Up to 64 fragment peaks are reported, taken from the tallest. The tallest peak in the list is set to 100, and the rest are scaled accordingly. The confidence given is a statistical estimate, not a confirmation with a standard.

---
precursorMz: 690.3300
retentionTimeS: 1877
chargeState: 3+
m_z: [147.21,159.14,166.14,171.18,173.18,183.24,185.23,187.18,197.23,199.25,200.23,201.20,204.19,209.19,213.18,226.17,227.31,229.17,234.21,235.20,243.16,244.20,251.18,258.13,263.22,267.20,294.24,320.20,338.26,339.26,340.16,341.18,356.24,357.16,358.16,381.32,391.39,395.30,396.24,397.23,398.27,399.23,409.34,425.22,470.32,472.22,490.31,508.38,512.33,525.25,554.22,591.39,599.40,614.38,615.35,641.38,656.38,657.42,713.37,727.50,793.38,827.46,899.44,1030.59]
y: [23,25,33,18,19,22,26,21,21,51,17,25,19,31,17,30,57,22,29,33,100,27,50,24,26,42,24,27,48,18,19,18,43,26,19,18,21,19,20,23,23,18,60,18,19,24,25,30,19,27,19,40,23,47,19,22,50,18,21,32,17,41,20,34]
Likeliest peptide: NQINENNVISTSVHEEEI (0.99)
Mods: none
Elemental formula: C85H137N25O35
Precursor error: -1.3 ppm
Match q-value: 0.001
Taxon: Apis mellifera
Neutral mass: 2067.968 Da
Residues the ladder does not order: N1-Q2, V8-I9, S10-T11, S12-V13, H14-I18
Peak assignments:
| m/z | ion |
|---|---|
| 226.17 | b2-NH3 |
| 243.16 | b2 |
| 338.26 | b3-H2O |
| 356.24 | b3 |
| 470.32 | b4 |
| 599.40 | b5 |
| 614.38 | b11^2 |
| 656.38 | y5 |
| 657.42 | y5 M+1 |
| 713.37 | b6 |
| 827.46 | b7 |
| 1030.59 | y9 |

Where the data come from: Material from Apis mellifera was analysed. The proteins had been digested by trypsin. Data were collected with HCD fragmentation on Orbitrap Exploris 240. Expect fragment mass errors of up to 0.5 m/z.